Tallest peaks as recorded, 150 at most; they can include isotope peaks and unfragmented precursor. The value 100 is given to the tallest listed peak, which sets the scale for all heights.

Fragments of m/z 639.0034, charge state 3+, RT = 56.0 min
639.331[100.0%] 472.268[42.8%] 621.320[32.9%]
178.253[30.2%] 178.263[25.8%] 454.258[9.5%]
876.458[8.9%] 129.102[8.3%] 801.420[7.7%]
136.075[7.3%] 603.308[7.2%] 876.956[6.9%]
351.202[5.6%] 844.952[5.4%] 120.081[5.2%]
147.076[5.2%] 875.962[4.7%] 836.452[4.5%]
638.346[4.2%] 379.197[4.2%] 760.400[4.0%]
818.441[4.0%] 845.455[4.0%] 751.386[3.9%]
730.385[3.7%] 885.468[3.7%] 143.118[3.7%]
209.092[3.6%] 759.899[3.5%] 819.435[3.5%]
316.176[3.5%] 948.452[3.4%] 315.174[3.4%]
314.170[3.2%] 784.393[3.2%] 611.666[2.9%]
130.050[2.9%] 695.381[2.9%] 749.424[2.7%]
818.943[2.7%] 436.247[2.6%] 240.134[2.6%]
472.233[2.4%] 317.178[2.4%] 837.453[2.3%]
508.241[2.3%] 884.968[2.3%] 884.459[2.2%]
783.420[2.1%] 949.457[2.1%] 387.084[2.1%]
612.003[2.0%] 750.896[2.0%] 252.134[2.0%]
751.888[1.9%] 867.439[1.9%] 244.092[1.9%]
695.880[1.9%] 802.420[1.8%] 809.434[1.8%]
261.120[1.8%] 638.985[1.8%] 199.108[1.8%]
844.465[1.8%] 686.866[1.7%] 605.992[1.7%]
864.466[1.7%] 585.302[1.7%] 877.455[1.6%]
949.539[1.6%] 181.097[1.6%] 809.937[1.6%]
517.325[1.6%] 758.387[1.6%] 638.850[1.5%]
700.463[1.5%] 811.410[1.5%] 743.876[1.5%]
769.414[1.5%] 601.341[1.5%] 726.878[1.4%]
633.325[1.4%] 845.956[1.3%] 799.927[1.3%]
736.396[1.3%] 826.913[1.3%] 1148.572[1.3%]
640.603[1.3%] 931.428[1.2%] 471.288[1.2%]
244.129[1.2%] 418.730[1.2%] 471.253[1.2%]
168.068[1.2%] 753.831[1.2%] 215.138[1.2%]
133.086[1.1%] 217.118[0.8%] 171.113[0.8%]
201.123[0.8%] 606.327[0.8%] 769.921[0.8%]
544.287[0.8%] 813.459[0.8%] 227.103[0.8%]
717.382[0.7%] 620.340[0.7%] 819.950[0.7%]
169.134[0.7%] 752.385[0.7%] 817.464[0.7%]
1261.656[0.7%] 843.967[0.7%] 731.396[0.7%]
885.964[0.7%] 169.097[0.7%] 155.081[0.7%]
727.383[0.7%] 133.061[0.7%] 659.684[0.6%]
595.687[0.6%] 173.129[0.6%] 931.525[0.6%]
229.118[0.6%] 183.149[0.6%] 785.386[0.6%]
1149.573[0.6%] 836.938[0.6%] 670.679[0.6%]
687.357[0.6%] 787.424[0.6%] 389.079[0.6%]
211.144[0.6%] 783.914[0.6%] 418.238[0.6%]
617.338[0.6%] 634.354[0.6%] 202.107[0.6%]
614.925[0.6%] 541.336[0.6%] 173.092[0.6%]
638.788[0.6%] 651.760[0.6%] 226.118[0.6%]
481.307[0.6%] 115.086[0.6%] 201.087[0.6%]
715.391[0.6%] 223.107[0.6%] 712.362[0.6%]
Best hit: EPAVEKISIM[Oxidation]AERLANQ 99%
Chemical formula: C81H139N23O28S | Calculated mass: 1913.9881 Da | Precursor error: +0.2 ppm | Share of listed intensity explained: 24% | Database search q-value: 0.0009 | Neutral mass: 1913.988 Da | Order taken from the database: E1-P2, S8-I9, R13-A15
Annotated peaks: [(147.076, "y1"), (261.120, "y2"), (601.341, "y5"), (730.385, "y6"), (801.420, "y7"), (948.452, "y8"), (1148.572, "y10"), (1261.656, "y11"), (695.381, "y12^2"), (759.899, "y13^2"), (809.434, "y14^2"), (844.952, "y15^2"), (227.103, "b2"), (130.050, "y1-NH3"), (244.092, "y2-NH3"), (784.393, "y7-NH3"), (884.459, "y8-CH4SO"), (931.428, "y8-NH3"), (686.866, "y12-NH3^2"), (750.896, "y13-H2O^2"), (751.386, "y13-NH3^2"), (209.092, "b2-H2O"), (379.197, "b4-H2O"), (508.241, "b5-H2O"), (749.424, "b7-H2O"), (836.452, "b8-H2O"), (418.730, "b8-H2O^2"), (949.539, "b9-H2O"), (726.878, "b13-H2O^2"), (875.962, "b16-H2O^2"), (876.458, "b16-NH3^2"), (199.108, "a2"), (633.325, "prec-NH3^3"), (695.880, "y12^2 13C"), (727.383, "b13-H2O^2 13C"), (751.888, "y13-NH3^2 13C"), (752.385, "y13-NH3^2 13C2"), (760.400, "y13^2 13C"), (802.420, "y7 13C"), (809.937, "y14^2 13C"), (837.453, "b8-H2O 13C"), (845.455, "y15^2 13C"), (845.956, "y15^2 13C2"), (876.956, "b16-NH3^2 13C"), (877.455, "b16-NH3^2 13C2"), (949.457, "y8 13C"), (1149.573, "y10 13C")]

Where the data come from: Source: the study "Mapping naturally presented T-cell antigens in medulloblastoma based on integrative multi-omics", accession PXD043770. Source organism: Homo sapiens. No protease digestion was performed before the peptides were measured. The mass spectrometer used was Orbitrap Fusion Lumos, with HCD as the fragmentation method.